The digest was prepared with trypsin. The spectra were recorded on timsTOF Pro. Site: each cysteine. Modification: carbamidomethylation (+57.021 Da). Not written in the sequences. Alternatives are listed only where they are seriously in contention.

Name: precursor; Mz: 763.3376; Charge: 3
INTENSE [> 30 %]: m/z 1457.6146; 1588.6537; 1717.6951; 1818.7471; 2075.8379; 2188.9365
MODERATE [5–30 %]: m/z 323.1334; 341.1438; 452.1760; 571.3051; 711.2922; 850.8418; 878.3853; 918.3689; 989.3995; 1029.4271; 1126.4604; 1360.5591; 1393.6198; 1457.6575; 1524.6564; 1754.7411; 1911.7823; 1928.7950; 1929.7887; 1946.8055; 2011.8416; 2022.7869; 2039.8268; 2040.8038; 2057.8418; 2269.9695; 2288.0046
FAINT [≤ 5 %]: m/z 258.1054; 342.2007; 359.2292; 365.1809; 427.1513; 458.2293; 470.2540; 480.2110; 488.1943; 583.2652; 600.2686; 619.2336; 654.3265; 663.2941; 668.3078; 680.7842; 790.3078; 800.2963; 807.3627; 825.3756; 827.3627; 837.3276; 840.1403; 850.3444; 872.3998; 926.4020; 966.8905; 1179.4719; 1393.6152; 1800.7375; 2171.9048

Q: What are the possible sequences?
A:
* VLEQTEMPSFHAQYM(+15.99)DSMK (confidence 0.99)

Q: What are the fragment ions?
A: 258.1054 internal EQ, 342.2007 b3, 365.1809 y3, 470.2540 b4, 480.2110 y4, 488.1943 internal EQTE, 571.3051 b5, 668.3078 internal PSFHAQ, 680.7842 y11(2+), 790.3078 y6, 850.3444 y14-H2O(2+), 850.8418 y14-NH3(2+), 918.3689 y7, 989.3995 y8, 1029.4271 y17-H2O(2+), 1126.4604 y9, 1360.5591 y11, 1393.6152 y12-CH4SO, 1457.6146 y12, 1524.6564 y13-CH4SO, 1588.6537 y13, 1717.6951 y14, 1754.7411 y15-CH4SO, 1800.7375 y15-H2O, 1818.7471 y15, 1928.7950 y16-H2O, 1929.7887 y16-NH3, 1946.8055 y16, 2011.8416 y17-CH4SO, 2057.8418 y17-H2O, 2075.8379 y17, 2171.9048 y18-NH3, 2188.9365 y18, 2288.0046 p

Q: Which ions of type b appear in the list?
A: b3, b4 and b5.